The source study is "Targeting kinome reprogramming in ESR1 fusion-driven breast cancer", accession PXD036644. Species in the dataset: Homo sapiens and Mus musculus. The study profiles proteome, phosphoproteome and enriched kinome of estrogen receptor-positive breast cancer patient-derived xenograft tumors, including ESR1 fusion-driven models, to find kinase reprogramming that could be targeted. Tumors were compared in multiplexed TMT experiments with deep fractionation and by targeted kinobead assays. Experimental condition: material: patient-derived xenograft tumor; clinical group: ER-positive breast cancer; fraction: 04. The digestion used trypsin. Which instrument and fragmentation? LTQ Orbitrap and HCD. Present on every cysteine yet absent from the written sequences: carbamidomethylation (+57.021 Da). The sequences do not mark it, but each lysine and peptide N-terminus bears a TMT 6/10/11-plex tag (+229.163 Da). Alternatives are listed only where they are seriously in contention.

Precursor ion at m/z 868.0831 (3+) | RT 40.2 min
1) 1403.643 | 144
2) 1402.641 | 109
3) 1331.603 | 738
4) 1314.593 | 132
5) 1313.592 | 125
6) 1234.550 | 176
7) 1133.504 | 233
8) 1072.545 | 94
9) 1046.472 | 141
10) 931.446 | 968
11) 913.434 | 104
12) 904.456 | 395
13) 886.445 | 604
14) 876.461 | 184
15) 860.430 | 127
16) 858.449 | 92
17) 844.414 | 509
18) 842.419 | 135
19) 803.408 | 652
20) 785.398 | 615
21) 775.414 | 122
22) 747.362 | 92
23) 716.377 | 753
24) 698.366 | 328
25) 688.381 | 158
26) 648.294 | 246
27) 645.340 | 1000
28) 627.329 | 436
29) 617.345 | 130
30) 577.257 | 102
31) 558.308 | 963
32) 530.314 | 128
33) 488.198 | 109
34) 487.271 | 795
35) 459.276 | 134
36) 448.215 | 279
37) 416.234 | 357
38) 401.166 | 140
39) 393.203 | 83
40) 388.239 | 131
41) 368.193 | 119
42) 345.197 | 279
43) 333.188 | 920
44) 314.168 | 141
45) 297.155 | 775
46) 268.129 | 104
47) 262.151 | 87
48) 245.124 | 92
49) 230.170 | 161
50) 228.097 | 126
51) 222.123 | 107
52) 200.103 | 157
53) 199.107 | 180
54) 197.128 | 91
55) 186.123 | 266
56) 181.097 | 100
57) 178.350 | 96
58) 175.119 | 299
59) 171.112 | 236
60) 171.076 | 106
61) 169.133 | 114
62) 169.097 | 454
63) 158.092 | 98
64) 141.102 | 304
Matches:
1) DAAASASTPAQAPTSDSPVAEDASR [99%]
Modifications: only the fixed ones | Formula: C103[13C]4H173N30[15N]O44 | Calculated mass: 2601.2357 Da | Mass error: -3.2 ppm | Matched intensity: 92% | Backbone bonds with an ion: 23 of 24 | From protein: FAD-linked sulfhydryl oxidase ALR (GFER, P55789) | Order taken from the database: P9-A10
Fragment annotation:
int(PA-CO): 141.102
y1-NH3: 158.092
int(PA): 169.097
int(PV-CO): 169.133
int(VA): 171.112
y1: 175.119
int(TP-H2O): 181.097
int(PV): 197.128
int(TP): 199.107
int(AQ): 200.103
tag ion: 230.170
y2-NH3: 245.124
y2: 262.151
int(PAQ): 297.155
y3: 333.188
b1: 345.197
int(PAQA): 368.193
a2: 388.239
int(PTSD): 401.166
b2: 416.234
y4: 448.215
a3: 459.276
b3: 487.271
int(PTSDS): 488.198
a4: 530.314
b4: 558.308
y5: 577.257
a5: 617.345
b5-H2O: 627.329
b5: 645.340
y6: 648.294
a6: 688.381
b6-H2O: 698.366
b6: 716.377
y7: 747.362
a7: 775.414
b7-H2O: 785.398
b7: 803.408
y8: 844.414
a8: 876.461
b8-H2O: 886.445
b8: 904.456
y9-H2O: 913.434
y9: 931.446
y10: 1046.472
b10: 1072.545
y11: 1133.504
y12: 1234.550
y13-H2O: 1313.592
y13-H2O isotope: 1314.593
y13: 1331.603
y14: 1402.641
y14 isotope: 1403.643